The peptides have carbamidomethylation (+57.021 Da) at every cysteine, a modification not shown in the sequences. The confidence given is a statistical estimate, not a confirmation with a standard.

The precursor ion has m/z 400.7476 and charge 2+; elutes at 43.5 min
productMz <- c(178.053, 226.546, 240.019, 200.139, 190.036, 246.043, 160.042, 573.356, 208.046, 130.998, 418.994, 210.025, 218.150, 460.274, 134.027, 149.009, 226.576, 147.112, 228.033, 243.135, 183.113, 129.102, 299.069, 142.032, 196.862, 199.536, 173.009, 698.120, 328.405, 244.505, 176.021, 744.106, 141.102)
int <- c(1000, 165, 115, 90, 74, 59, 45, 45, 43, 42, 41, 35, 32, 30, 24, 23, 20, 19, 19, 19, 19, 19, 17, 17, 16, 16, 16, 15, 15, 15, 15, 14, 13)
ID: NIIELAK
Assignment confidence: 90%
Mods: none | Backbone bonds with an ion: 4 of 6 | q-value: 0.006 | Protein: ABC-type metal ion transport system, periplasmic component/surface adhesin (Ferpe_1190, H9UCP0) | Residues: 216-222 | Protein's organism: Fervidobacterium pennivorans | Observed mass: 799.481 Da
Fragment annotation: 129.102 [y1-18] | 147.112 [y1] | 200.139 [a2] | 218.150 [y2] | 460.274 [y4] | 573.356 [y5]

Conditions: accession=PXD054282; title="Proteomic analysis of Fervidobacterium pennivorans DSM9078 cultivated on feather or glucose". Sample species: Fervidobacterium pennivorans DSM 9078. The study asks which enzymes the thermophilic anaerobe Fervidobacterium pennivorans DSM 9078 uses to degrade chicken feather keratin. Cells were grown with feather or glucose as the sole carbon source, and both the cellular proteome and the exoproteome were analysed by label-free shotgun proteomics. The sample: strain: DSM 9078; genome: CP003260. The proteins underwent trypsin digestion. What were the spectra measured on? Orbitrap Exploris 480.